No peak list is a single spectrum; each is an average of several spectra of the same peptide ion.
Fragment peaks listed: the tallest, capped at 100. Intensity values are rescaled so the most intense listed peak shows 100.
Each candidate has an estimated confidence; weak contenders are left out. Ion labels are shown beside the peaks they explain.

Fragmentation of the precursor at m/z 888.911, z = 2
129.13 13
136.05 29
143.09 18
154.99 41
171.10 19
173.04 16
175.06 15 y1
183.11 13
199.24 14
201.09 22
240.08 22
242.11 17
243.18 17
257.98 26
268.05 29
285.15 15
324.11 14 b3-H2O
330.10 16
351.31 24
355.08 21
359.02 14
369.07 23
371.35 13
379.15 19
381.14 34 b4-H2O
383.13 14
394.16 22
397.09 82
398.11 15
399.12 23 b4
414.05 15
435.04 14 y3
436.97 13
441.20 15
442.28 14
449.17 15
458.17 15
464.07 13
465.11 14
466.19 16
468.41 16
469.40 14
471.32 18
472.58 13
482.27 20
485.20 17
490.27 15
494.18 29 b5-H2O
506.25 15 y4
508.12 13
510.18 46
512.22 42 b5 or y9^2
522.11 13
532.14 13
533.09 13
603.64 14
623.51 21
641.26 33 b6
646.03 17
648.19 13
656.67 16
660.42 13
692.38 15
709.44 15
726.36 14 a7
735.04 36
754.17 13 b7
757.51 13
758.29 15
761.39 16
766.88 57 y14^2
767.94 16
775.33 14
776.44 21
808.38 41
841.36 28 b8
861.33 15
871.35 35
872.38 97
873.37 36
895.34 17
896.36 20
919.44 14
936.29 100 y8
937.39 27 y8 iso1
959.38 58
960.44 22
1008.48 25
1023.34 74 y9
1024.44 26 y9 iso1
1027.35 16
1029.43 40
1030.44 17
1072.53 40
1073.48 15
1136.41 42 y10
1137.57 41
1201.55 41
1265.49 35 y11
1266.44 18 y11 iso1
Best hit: EDPGLELSPAM(+15.99)DALM(+15.99)R
Reliability: 0.99
Elemental formula: C73H121N19O28S2 | Intensity explained: 27% | Cleavages seen: 9 of 15 | Order not shown by the fragments: E1-D2, P3-G4, P9-D12, L14-M15

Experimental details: Sample from Zea mays. Fragmentation was done with HCD. MS2 resolution: low (0.5 m/z tolerance).